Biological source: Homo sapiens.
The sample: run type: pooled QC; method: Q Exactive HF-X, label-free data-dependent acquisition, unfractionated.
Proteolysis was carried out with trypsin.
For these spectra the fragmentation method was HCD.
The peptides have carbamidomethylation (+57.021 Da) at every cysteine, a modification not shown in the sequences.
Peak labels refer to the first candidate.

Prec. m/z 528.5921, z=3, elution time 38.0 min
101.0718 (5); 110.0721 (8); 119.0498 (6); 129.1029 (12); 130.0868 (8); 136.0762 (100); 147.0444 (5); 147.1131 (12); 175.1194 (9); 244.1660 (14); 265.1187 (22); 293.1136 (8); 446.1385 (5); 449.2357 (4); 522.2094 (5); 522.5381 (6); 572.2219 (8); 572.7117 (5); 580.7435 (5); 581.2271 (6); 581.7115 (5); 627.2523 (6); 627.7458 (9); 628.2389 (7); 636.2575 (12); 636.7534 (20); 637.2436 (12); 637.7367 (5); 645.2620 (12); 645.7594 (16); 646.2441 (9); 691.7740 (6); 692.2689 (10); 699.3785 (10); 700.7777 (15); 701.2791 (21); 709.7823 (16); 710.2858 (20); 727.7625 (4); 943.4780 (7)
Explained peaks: no assignments
Candidate: no confident match
Neutral mass: 1582.754 Da